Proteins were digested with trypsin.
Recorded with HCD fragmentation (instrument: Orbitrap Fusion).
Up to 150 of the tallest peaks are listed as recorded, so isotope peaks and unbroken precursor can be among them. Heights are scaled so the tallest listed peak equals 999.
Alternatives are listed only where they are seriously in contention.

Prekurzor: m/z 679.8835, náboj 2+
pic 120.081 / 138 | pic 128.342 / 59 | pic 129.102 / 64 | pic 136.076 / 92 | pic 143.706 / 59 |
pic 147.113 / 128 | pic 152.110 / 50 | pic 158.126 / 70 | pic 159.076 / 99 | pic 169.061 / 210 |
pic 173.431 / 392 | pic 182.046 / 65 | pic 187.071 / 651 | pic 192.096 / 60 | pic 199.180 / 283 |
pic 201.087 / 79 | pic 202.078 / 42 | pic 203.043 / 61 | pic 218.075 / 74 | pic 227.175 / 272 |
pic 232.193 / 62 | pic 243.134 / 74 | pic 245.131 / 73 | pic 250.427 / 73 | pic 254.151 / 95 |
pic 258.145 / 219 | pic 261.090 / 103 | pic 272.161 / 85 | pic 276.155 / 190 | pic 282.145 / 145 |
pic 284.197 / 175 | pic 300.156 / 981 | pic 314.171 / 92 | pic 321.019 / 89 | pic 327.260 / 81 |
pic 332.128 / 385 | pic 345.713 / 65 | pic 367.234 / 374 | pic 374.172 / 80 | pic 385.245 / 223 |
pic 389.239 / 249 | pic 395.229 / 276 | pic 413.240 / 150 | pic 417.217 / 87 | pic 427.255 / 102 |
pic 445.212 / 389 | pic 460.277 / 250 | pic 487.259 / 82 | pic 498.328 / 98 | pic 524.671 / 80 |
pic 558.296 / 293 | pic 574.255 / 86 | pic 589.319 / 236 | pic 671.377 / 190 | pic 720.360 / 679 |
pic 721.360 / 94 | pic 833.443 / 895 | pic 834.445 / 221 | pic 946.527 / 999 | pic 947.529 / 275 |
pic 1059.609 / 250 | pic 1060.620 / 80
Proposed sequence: EGLILLMEAIEK, 0.99
PTMs: none
Molecular formula: C61H107N13O19S
Theoretical neutral mass: 1357.7527 Da
Bond coverage: 10 of 11
Precursor neutral mass: 1357.752 Da
Order not fixed by the main ion series: E1-G2
Fragment ions: 147.113 = y1 +K | 276.155 = y2 +E | 389.239 = y3 +I | 460.277 = y4 +A | 589.319 = y5 +E | 720.360 = y6 +M | 833.443 = y7 +L | 946.527 = y8 +L | 1059.609 = y9 +I | 187.071 = b2 +EG | 300.156 = b3 +L | 413.240 = b4 +I | 129.102 = y1-H2O | 258.145 = y2-H2O | 169.061 = b2-H2O | 282.145 = b3-H2O | 395.229 = b4-H2O | 159.076 = a2 | 272.161 = a3 | 385.245 = a4 | 199.180 = internal LI-CO | 201.087 = internal EA | 227.175 = internal LI | 243.134 = internal IE | 245.131 = internal LM | 261.090 = internal ME | 284.197 = internal GLI | 314.171 = internal EAI | 332.128 = internal MEA | 374.172 = internal LME | 445.212 = internal LMEA | 487.259 = internal LLME | 721.360 = y6 13C | 834.445 = y7 13C | 947.529 = y8 13C | 1060.620 = y9 13C